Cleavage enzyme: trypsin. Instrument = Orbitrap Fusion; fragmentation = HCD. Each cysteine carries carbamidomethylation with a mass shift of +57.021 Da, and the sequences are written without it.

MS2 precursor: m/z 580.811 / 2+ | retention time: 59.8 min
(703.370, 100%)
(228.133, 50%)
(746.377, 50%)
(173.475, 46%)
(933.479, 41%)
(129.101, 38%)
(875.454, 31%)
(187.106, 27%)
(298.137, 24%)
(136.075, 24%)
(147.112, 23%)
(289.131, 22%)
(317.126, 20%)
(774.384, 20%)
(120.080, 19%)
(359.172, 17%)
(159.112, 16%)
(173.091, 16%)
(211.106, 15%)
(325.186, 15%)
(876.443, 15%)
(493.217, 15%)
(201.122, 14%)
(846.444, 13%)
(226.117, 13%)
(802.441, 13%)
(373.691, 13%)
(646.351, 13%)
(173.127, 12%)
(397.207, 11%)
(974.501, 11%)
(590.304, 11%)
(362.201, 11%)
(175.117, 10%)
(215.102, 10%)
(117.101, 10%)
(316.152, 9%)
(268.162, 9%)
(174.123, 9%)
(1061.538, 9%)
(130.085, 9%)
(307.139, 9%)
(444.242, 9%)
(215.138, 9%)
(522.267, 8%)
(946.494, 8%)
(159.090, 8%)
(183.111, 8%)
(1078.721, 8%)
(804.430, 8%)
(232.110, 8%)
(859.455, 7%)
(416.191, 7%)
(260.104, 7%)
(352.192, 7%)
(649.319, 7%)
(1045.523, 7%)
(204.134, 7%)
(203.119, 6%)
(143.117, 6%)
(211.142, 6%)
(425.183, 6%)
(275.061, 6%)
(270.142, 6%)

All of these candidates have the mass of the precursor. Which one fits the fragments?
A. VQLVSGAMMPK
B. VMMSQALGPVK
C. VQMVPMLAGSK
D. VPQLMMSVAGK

Which one? C, VQMVPMLAGSK. Ion types: b and y; matched: 4 for A, 2 for B, 9 for C and 4 for D.

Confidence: very high, 99%
Annotated peaks: y7 at 703.370 | b2 at 228.133 | y9 at 933.479 | y1-H2O at 129.101 | y1 at 147.112 | b3 at 359.172 | b2-NH3 at 211.106 | y8 at 802.441 | y4 at 362.201 | y10 at 1061.538 | y1-NH3 at 130.085 | y10-H2O^2 at 522.267 | y7^2 at 352.192